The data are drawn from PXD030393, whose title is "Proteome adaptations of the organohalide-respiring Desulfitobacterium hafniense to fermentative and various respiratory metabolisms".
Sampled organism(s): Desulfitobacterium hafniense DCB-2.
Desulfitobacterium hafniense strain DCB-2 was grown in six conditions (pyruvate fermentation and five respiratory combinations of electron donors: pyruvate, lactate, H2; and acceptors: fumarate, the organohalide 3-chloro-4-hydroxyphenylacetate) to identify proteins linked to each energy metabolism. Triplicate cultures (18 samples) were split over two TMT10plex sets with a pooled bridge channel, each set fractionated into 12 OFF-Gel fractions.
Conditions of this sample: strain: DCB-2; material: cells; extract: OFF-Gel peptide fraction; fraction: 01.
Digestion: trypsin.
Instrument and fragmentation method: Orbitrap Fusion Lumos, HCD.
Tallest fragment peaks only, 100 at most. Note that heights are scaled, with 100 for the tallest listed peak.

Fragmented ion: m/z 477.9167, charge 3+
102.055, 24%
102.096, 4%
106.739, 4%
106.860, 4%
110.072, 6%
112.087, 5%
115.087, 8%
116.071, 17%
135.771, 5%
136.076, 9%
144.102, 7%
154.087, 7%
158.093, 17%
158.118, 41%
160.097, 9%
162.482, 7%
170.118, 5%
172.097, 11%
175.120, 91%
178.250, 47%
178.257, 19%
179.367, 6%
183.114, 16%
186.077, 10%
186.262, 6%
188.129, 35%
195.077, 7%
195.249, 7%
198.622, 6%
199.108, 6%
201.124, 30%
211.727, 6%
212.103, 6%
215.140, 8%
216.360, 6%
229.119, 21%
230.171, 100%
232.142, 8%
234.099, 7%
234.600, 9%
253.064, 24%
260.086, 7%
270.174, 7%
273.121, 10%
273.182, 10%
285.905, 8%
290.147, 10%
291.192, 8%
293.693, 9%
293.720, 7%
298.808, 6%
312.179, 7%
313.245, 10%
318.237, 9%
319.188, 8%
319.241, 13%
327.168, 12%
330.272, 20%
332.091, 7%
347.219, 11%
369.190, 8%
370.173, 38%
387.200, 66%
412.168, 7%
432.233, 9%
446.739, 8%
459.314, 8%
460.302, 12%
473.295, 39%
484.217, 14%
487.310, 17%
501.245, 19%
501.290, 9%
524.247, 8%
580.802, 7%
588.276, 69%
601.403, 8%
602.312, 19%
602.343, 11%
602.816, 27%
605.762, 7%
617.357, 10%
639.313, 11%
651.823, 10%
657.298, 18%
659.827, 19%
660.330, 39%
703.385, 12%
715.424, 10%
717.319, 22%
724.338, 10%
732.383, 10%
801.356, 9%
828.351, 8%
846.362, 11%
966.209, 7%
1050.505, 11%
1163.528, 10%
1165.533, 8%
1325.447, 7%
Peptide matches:
* IDK[+229.1629]EESNPDR (0.99)
Molecular formula: C56[13C]4H99N16[15N]O23
Calculated monoisotopic mass: 1430.7204 Da
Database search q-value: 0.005
Neutral mass: 1430.728 Da
Matched peaks:
mz,ion
102.055,imm E
112.087,imm R-NH3
158.093,y1-NH3
175.120,y1
201.124,a2
229.119,b2
230.171,cleaved tag
273.121,y2-NH3
290.147,y2
293.693,b3^2+
369.190,y3-H2O
370.173,y3-NH3
387.200,y3
484.217,y4-NH3
501.245,y4
588.276,y5
602.312,y8^2+
602.816,y8^2+ iso1
659.827,y9^2+
703.385,internal K[+229.1629]EES
715.424,b4
717.319,y6
828.351,y7-H2O
846.362,y7